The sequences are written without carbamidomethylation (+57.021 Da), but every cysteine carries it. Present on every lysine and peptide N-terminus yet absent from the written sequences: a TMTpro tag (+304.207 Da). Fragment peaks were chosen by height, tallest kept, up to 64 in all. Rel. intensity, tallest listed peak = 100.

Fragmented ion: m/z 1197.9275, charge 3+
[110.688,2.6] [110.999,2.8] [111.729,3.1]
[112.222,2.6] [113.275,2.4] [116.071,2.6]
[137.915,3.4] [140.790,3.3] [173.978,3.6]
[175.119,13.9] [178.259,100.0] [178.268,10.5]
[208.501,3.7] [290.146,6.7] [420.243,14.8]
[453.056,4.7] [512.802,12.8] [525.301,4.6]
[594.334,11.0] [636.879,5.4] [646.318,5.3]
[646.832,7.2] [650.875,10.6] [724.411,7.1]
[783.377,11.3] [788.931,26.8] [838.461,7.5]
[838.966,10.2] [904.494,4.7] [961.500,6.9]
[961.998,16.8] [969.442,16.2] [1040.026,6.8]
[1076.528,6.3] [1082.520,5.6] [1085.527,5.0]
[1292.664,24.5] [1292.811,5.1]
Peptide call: DGKDYIFEVMDCSMPLIGEHQVEDR
Posterior probability: 0.90
Mods: only the fixed ones
Molecular formula: C143[13C]14H245N35[15N]4O50S3
Calculated mass: 3590.7341 Da
Mass error: +7.4 ppm
Cleavages seen: 15 of 24
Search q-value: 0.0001
Source protein: Synapsin-2 (Syn2, Q64332)
Taxon: Mus musculus
Order not fixed by the main ion series: G2-D4, M10-D11, C12-M14, P15-L16, G18-E19, Q21-E23
Identified fragments:
b8^2+: 788.931
y11: 1292.664
y8: 969.442
b1: 420.243
y1: 175.119
b4^2+: 512.802
y6: 783.377
b5^2+: 594.334
b6^2+: 650.875
b9^2+ iso1: 838.966
b9^2+: 838.461
y11^2+: 646.832
b7^2+: 724.411
b11^2+: 961.500
y2: 290.146
y9: 1082.520
y5: 646.318

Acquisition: The sample originates from Mus musculus. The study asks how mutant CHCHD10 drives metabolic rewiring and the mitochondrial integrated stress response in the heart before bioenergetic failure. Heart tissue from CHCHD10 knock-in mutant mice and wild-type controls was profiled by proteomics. Conditions of this sample: material: heart. Protein digestion was performed with trypsin. Setup: Orbitrap Fusion Lumos, HCD.